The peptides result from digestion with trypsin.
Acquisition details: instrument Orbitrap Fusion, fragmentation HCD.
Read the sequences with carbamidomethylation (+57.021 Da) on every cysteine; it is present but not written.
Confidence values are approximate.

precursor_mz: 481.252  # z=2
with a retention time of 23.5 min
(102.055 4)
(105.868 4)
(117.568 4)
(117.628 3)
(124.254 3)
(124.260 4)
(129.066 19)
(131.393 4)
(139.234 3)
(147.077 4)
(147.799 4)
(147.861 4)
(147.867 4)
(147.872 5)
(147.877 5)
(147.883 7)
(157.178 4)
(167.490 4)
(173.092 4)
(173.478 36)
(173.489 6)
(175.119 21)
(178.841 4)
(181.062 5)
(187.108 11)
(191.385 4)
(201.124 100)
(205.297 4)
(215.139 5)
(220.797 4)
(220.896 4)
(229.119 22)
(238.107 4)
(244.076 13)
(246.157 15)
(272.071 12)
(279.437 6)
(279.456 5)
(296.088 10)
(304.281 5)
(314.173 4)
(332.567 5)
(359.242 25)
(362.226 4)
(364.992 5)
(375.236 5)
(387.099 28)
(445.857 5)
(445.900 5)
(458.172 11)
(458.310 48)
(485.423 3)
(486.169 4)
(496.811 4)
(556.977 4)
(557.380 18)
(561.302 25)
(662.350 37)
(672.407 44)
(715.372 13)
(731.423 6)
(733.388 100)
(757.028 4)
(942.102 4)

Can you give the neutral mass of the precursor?
From (m/z − 1.00728) × 2 we get 960.489 Da.

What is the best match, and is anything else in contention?
DIATGESIR [almost certain, 98%]

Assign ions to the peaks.
175.119	y1
375.236	y3
561.302	y5
662.350	y6
733.388	y7
229.119	b2
715.372	y7-H2O
201.124	a2
173.092	int. AT
102.055	imm(E)
Looks chimeric with: ECDVVIAR, 2+, precursor 481.24. Ions: y2 246.157, y3 359.242, y4 458.310, y5 557.380, y6 672.407